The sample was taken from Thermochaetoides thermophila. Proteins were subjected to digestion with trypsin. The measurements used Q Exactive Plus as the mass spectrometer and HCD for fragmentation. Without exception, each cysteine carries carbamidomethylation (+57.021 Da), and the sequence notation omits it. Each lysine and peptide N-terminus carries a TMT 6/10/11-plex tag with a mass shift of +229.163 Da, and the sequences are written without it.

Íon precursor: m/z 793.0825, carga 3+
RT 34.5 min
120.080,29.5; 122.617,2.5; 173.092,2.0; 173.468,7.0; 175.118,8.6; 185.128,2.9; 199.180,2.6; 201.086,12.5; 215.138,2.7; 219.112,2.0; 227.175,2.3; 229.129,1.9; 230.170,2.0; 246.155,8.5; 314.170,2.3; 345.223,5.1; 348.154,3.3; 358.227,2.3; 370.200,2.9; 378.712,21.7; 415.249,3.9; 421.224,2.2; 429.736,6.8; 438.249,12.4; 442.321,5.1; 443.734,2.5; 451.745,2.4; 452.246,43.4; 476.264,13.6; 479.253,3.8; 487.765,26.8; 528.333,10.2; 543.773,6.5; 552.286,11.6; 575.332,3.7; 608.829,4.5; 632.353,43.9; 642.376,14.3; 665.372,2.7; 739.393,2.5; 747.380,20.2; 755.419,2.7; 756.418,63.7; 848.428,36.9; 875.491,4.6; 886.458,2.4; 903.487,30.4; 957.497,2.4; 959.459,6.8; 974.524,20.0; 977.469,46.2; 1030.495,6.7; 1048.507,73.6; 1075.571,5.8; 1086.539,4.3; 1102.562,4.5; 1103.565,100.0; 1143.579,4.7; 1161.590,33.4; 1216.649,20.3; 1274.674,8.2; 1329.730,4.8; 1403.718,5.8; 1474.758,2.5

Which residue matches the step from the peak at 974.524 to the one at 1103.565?
The separation is 129.041, consistent with glutamate (E) at residue mass 129.043.

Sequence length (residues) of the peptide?
20 amino acid residues.

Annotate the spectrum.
{"y_1 +R": 175.118, "y_2 +A": 246.155, "y_3 +V": 345.223, "y_4 +M": 476.264, "y_5 +V": 575.332, "y_6 +G": 632.353, "y_7 +D": 747.380, "y_8 +T": 848.428, "y_9 +E": 977.469, "y_10 +A": 1048.507, "y_11 +L": 1161.590, "y_12 +I": 1274.674, "y_13 +E": 1403.718, "y_14 +A": 1474.758, "b_1 +Q": 358.227, "b_2 +G": 415.249, "b_3 +L": 528.333, "b_4 +N": 642.376, "b_5 +N": 756.418, "b_6 +F": 903.487, "b_7 +A": 974.524, "b_8 +E": 1103.565, "b_9 +I": 1216.649, "b_10 +L": 1329.730, "y_2-NH3": 229.129, "y_9-H2O": 959.459, "y_10-H2O": 1030.495, "y_11-H2O": 1143.579, "b_5-NH3": 739.393, "b_6-NH3": 886.458, "b_7-NH3": 957.497, "b_8-NH3": 1086.539, "a_6": 875.491, "a_8": 1075.571, "internal AE-CO": 173.092, "internal LA": 185.128, "internal IL-CO": 199.180, "internal AE": 201.086, "internal FA": 219.112, "internal IL": 227.175, "internal AEI": 314.170, "internal FAE": 348.154, "immonium F": 120.080, "cleaved tag": 230.170}

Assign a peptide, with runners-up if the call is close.
QGLNNFAEILAETDGVMVAR (0.99)

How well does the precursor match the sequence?
Theoretical m/z = 793.0843, thus error = -2.3 ppm.

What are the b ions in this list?
b1, b2, b3, b4, b5, b6, b7, b8, b9 and b10.

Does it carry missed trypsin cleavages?
No.

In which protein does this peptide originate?
Pyruvate kinase (CTHT_0017880, G0S2N6, Chaetomium thermophilum), residues 258 to 277.